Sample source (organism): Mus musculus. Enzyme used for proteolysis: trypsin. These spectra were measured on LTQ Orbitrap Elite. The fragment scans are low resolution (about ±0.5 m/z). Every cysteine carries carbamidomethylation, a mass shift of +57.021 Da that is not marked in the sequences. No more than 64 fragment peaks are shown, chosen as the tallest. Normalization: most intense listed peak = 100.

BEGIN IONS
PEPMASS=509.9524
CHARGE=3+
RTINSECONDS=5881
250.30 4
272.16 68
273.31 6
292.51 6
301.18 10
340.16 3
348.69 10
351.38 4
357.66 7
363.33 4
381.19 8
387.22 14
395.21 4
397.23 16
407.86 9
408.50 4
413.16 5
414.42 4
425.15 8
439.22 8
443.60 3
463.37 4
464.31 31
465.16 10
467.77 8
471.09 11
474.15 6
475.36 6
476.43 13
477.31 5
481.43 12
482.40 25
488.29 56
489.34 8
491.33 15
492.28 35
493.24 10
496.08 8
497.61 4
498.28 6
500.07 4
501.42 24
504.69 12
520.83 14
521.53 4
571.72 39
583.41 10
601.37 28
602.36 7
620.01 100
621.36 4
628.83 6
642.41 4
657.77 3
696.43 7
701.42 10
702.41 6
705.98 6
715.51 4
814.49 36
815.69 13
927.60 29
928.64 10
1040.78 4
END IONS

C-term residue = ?
Arginine [R].

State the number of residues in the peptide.
Residues: 13.

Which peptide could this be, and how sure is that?
VPDFELLLLTDPR
Chance of being right: 99%

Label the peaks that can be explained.
272.16 y2
301.18 y5(2+)
351.38 b6(2+)
357.66 y6(2+)
387.22 y3
407.86 b7(2+)
414.42 y7(2+)
464.31 b8(2+)
471.09 y8(2+)
488.29 y4
489.34 y4 isotope
520.83 b9(2+)
571.72 b10(2+)
583.41 y5-H2O
601.37 y5
602.36 y5 isotope
620.01 b11-H2O(2+)
696.43 y6-H2O
701.42 b6
702.41 b6 isotope
814.49 b7
815.69 b7 isotope
927.60 b8
928.64 b8 isotope
1040.78 b9

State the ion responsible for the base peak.
Assignment for m/z 620.01: b11-H2O(2+), i.e. the first 11 residues (VPDFELLLLTD), charge 2+ after loss of water.

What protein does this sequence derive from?
Myozenin-2 (Myoz2, Q9JJW5), residues 206 to 218.

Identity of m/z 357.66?
The ion at m/z 357.66 is y6(2+), corresponding to the last 6 residues (LLTDPR), charge 2+.